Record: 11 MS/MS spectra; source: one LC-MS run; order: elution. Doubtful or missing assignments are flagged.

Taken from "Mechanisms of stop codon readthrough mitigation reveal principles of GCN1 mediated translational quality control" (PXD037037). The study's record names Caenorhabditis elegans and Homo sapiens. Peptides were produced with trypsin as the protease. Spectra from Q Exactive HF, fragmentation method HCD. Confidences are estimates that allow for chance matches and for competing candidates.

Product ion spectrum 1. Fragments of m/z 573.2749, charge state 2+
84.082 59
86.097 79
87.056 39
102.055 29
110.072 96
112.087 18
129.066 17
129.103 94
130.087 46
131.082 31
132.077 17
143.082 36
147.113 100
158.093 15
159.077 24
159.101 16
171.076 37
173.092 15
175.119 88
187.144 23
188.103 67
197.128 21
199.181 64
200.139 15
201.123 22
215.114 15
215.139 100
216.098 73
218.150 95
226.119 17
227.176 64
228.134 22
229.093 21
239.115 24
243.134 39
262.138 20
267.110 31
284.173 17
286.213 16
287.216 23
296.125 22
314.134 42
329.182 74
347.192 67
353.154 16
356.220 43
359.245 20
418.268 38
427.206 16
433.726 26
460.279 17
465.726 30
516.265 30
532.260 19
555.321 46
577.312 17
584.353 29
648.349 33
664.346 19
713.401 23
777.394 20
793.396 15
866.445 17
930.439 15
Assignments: y1 +R = 175.119; y3 +AL = 359.245; y6 +AAM(diox) = 664.346; y7 +E = 793.396; y8 +H = 930.439; y8^2+ = 465.726; b2 +NT = 216.098; b3 +H = 353.154; y1-NH3 = 158.093; a1 = 87.056; a2 = 188.103; Imm-L/I = 86.097; Imm-E = 102.055; Imm-H = 110.072; Imm-R-NH3 = 112.087
Match: NTHEAAM(diox)ALR [85%] or other [15%]
Mods: dioxidation on M7; Organism: Caenorhabditis elegans

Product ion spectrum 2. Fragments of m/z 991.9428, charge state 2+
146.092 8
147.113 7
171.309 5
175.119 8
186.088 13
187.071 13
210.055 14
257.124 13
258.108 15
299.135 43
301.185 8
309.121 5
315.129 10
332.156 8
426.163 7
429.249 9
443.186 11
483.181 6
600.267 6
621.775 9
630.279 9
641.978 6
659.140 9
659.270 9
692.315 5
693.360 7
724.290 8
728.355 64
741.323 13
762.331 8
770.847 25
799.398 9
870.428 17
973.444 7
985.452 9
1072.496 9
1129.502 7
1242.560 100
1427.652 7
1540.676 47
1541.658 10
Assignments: y1 +K = 147.113; y3 +GP = 301.185; y4 +Q = 429.249; y7 +P(ox)GE = 728.355; y8 +A = 799.398; y9 +A = 870.428; y10 +D = 985.452; y11 +S = 1072.496; y12 +G = 1129.502; y13 +P(ox) = 1242.560; y13^2+ = 621.775; y15 +GQ = 1427.652; y16 +P(ox) = 1540.676; y16^2+ = 770.847; b2 +GE = 187.071; b3 +A = 258.108; b4 +G = 315.129; b5 +Q = 443.186; b8 +P(ox)GQ = 741.323; y16-NH3^2+ = 762.331; b5-NH3 = 426.163; b8-NH3 = 724.290; int GQ = 186.088; int AGQ = 257.124; int GQP(ox) = 299.135
Match: GEAGQP(ox)GQP(ox)GSDAAP(ox)GEQGPK [75%] or other [25%]

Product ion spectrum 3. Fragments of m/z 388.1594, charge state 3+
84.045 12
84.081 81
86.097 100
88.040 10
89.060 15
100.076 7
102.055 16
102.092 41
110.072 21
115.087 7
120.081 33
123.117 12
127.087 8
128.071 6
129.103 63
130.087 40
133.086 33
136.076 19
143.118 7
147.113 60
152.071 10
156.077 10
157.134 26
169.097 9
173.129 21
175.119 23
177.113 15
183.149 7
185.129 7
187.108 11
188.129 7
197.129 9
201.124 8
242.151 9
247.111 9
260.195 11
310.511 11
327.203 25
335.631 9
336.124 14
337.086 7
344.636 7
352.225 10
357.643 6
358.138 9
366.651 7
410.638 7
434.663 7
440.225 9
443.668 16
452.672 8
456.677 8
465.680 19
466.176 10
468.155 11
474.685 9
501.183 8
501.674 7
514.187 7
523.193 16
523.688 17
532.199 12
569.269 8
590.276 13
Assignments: y1 +K = 147.113; y2 +L = 260.195; y6^2+ = 366.651; y8^2+ +TD = 474.685; y9^2+ +D = 532.199; y1-H2O = 129.103; y1-NH3 = 130.087; y6-H2O^2+ = 357.643; y6-NH3^2+ = 358.138; y8-H2O^2+ = 465.680; y8-NH3^2+ = 466.176; y9-H2O^2+ = 523.193; y9-NH3^2+ = 523.688; a2 = 187.108; Imm-K-NH3 = 84.081; Imm-L/I = 86.097; Imm-D = 88.040
Match: VDTDTSDMLK with a calcium ion in place of two protons (+37.947 Da) (unlocalised) [90%]
Organism: Caenorhabditis elegans

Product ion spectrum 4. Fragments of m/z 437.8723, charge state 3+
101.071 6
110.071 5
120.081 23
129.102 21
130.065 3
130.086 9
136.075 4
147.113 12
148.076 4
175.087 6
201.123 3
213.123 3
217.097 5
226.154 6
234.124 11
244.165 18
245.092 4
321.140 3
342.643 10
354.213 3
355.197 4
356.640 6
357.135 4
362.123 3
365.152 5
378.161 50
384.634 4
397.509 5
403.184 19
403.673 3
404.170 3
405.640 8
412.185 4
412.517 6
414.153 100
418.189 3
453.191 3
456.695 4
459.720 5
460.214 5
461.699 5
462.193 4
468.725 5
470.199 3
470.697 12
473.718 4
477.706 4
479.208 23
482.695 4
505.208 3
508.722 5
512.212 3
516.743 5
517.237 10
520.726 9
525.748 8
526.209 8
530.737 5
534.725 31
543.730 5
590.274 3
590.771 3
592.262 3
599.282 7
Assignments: y1 +K = 147.113; y2 +P = 244.165; y7^2+ = 412.185; y8^2+ +I = 468.725; y9^2+ +N = 525.748; y10^2+ +F = 599.282; y1-H2O = 129.102; y1-NH3 = 130.086; y2-H2O = 226.154; y3-H2O = 354.213; y3-NH3 = 355.197; y7-H2O^2+ = 403.184; y7-NH3^2+ = 403.673; y8-H2O^2+ = 459.720; y8-NH3^2+ = 460.214; y9-H2O^2+ = 516.743; y9-NH3^2+ = 517.237; y10-H2O^2+ = 590.274; y10-NH3^2+ = 590.771; b2-NH3 = 245.092; a2 = 234.124; Imm-Q = 101.071; Imm-F = 120.081; y7-NH3^2+ iso1 = 404.170
Match: NFNIGQDIQPK with a calcium ion in place of two protons (+37.947 Da); the site is not settled [90%]
Organism: Caenorhabditis elegans

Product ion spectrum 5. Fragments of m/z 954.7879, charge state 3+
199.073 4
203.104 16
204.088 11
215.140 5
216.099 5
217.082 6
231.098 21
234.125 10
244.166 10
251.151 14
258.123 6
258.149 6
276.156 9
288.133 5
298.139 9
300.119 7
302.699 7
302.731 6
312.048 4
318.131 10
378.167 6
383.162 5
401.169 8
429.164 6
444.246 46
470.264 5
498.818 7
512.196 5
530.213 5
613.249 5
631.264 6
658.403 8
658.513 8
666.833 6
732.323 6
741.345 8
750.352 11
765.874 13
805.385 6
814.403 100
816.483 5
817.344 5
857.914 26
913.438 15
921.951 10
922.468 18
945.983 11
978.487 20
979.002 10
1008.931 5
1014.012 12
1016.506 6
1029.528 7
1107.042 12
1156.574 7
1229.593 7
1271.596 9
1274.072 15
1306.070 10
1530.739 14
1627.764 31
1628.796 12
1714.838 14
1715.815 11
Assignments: y2 +EK = 276.156; y4 +PA = 444.246; y9 = 1029.528; y12^2+ +STD = 666.833; y14 +PT = 1530.739; y14^2+ = 765.874; y15 +P = 1627.764; y15^2+ = 814.403; y16 +S = 1714.838; y16^2+ = 857.914; y17^2+ +Q = 921.951; y18^2+ +I = 978.487; y19^2+ +A = 1014.012; y20^2+ +W = 1107.042; b2 +TE = 231.098; b3 +S = 318.131; y2-H2O = 258.149; y15-H2O^2+ = 805.385; y17-NH3^2+ = 913.438; b3-H2O = 300.119; b4-H2O = 429.164; b5-H2O = 530.213; b6-H2O = 631.264; b7-H2O = 817.344; a2 = 203.104; int ES-H2O = 199.073; int QS = 216.099; int ES = 217.082; int WA = 258.123; int TW = 288.133; int PAE = 298.139
Match: TESETTWAIQSPPTSTDSNREVPAEK picked at isotope +1 [99%]
Mods: none; Organism: Caenorhabditis elegans

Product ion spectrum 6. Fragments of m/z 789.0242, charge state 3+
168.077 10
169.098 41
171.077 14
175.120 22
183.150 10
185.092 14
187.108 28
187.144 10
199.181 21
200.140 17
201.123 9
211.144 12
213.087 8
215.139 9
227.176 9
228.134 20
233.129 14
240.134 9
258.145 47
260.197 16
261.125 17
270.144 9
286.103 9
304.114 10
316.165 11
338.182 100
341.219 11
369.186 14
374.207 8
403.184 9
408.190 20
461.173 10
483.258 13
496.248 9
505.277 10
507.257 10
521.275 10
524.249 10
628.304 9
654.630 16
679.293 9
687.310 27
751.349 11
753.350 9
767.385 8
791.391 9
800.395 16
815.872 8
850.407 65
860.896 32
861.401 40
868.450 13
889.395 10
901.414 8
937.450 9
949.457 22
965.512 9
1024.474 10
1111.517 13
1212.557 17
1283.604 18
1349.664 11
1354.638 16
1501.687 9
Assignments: y1 +R = 175.120; y2 +Y = 338.182; y4 +AD = 524.249; y5 +Y = 687.310; y6 +I = 800.395; y7 +H = 937.450; y8 +S = 1024.474; y9 +S = 1111.517; y10 +T = 1212.557; y11 +A = 1283.604; y12 +A = 1354.638; y13 +F = 1501.687; y13^2+ = 751.349; y14^2+ +E = 815.872; y15^2+ +M(ox) = 889.395; b2 +VS = 187.108; b4 +TD = 403.184; b2-H2O = 169.098; b3-H2O = 270.144; int STD-H2O = 286.103; int STD = 304.114; int PSM(ox)E = 461.173
Match: VSTDPSM(ox)EFAATSSHIYADYR picked at isotope +1 [95%]
Mods: oxidation on M7; Organism: Caenorhabditis elegans

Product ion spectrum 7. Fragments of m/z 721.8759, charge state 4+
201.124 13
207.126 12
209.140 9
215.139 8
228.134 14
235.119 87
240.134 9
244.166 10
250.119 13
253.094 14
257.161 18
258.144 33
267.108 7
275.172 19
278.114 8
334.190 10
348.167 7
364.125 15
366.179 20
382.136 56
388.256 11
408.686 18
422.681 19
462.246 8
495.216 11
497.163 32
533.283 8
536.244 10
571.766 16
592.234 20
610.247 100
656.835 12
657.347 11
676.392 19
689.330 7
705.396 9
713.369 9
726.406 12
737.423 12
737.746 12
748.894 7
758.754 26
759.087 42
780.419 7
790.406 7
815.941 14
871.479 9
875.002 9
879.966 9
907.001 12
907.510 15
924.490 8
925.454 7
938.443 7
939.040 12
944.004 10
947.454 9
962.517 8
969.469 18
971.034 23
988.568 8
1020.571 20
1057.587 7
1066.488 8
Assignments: y2 +QK = 275.172; y3 +I = 388.256; y15^2+ = 871.479; y16^2+ +A = 907.001; y17^2+ +Q = 971.034; y18^2+ +V = 1020.571; y19^3+ +H = 726.406; y20^3+ +P = 758.754; b3 +IDH = 366.179; b4 +E = 495.216; b5 +D = 610.247; b7^2+ +PH = 422.681; b9^2+ +VQ = 536.244; b10^2+ +A = 571.766; y2-H2O = 257.161; y2-NH3 = 258.144; y16-CH4SO^2+ = 875.002; y17-CH4SO^2+ = 939.040; y17-NH3^2+ = 962.517; y18-CH4SO^2+ = 988.568; b3-H2O = 348.167; b5-H2O = 592.234; a2 = 201.124; int PHV = 334.190; int DHE-H2O = 364.125; int DHE = 382.136; int PHVQ = 462.246; int DHED = 497.163; int PHVQA = 533.283; y20^3+ iso1 = 759.087; y16^2+ iso1 = 907.510
Match: IDHEDPHVQALVM(ox)APTRELAQQIQK picked at isotope +1 [85%] or other [15%]
Mods: oxidation on M13; Organism: Caenorhabditis elegans

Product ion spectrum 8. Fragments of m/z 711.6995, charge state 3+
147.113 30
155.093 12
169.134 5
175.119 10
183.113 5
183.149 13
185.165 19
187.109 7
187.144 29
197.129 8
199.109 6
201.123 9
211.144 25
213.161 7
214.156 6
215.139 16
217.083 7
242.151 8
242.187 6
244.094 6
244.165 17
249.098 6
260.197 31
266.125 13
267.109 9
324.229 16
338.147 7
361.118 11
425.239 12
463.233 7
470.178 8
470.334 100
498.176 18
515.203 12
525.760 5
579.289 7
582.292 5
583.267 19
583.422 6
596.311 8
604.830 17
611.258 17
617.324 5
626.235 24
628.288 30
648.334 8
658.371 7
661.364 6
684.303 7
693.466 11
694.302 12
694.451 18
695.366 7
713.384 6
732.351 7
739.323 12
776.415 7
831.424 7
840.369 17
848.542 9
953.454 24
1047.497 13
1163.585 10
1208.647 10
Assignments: y1 +K = 147.113; y5 = 617.324; y6 +D = 732.351; y7 +V = 831.424; y9 +SE = 1047.497; b7 = 713.384; b6-H2O = 596.311
Match: QAAELTVVSSVSEVDQENVK picked at isotope +1 [90%]
Mods: none; Organism: Caenorhabditis elegans

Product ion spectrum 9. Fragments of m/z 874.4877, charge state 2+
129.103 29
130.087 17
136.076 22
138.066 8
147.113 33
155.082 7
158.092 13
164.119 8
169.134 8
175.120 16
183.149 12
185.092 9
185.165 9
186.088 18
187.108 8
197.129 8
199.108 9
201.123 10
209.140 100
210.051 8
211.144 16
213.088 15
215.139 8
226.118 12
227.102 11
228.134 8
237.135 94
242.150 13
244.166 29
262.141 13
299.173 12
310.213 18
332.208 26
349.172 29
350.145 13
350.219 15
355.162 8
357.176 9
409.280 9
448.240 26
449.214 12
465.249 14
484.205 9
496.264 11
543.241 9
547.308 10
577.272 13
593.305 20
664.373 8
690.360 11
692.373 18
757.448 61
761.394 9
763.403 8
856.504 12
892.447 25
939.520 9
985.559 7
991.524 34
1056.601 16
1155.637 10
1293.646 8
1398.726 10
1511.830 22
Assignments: y1 +K = 147.113; y2 +D = 262.141; y3 +S = 349.172; y4 +V = 448.240; y5 +V = 547.308; y7 +PL = 757.448; y8 +V = 856.504; y9 +E = 985.559; y10 +A = 1056.601; y14 = 1511.830; b2 +HV = 237.135; b3 +I = 350.219; b4 +D = 465.249; b5 +Q = 593.305; b6 +V = 692.373; b7 +A = 763.403; b8 +E = 892.447; b9 +V = 991.524; b9^2+ = 496.264; y1-H2O = 129.103; y1-NH3 = 130.087; b3-H2O = 332.208; a2 = 209.140; a6 = 664.373; int VP-CO = 169.134; int PL-CO = 183.149; int VS = 187.108; int VP = 197.129; int PL = 211.144; int QV = 228.134; int QVA = 299.173; int VPL = 310.213; int IDQ = 357.176; int VPLV = 409.280
Match: HVIDQVAEVPLVVSDK [99%]
Mods: none; Organism: Caenorhabditis elegans

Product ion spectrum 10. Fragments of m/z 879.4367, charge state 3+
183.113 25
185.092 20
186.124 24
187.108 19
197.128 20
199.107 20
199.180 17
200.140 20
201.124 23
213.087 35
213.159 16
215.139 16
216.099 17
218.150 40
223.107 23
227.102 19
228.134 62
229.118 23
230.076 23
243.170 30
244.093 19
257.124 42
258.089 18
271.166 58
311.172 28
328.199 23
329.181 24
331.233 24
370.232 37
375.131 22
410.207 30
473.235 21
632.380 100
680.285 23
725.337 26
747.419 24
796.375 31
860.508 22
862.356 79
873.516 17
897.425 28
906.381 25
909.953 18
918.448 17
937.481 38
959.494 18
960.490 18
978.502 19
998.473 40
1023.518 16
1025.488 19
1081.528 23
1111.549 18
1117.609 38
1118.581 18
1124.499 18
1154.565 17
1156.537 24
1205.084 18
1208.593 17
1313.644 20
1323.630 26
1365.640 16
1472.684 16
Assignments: y2 +AK = 218.150; y3 +L = 331.233; y8 = 937.481; y11 +QFT = 1313.644; y15^2+ = 909.953; y16^2+ +V = 959.494; y17^2+ +Q = 1023.518; y19^2+ +FD = 1154.565; y20^2+ +T = 1205.084; b2 +IN = 228.134; b3 +T = 329.181; b10 = 1208.593; b11 +N(deam) = 1323.630; y2-NH3 = 201.124; b3-H2O = 311.172; a2 = 200.140
Match: INTFDQVAYRN(deam)QFTPC(cam)YSVLAK [80%] or INTFDQVAYRNQ(deam)FTPC(cam)YSVLAK [5%] or other [15%]
These differ only in where the modification sits.
Organism: Caenorhabditis elegans

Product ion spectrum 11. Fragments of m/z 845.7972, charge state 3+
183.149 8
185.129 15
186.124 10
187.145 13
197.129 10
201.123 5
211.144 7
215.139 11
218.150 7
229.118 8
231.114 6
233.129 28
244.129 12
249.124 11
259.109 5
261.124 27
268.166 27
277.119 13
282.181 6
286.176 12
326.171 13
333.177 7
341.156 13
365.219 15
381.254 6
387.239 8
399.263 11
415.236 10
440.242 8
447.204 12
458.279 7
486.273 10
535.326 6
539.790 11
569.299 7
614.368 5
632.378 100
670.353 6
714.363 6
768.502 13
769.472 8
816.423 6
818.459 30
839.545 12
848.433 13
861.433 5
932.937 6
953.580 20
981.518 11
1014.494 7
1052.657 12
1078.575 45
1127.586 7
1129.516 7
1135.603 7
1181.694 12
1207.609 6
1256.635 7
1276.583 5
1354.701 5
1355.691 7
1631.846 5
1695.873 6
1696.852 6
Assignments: y2 +AK = 218.150; y3 +F = 365.219; y5 +GL = 535.326; y5^2+ = 268.166; y6 +P = 632.378; y7 +W = 818.459; y8 +Y = 981.518; y9 +P = 1078.575; y9^2+ = 539.790; y10 +E = 1207.609; y11 +F = 1354.701; y14 +NVE = 1696.852; b2 +IA = 185.129; b3 +T = 286.176; b4 +L = 399.263; b7 +LK(cam)A = 768.502; b8 +A = 839.545; b9 +N = 953.580; b10 +V = 1052.657; b11 +E = 1181.694; y2-NH3 = 201.123; b4-H2O = 381.254; int TL-CO = 187.145; int TL-H2O = 197.129; int TL = 215.139; int VE = 229.118; int PY-CO = 233.129; int EF-CO = 249.124; int EF-H2O = 259.109; int PY = 261.124; int EF = 277.119; int PGLF = 415.236; int PYW = 447.204; int PGLFA = 486.273; int PYWPGL = 714.363
Match: IATLLK(cam)AANVEFEPYWPGLFAK [70%] or other [30%]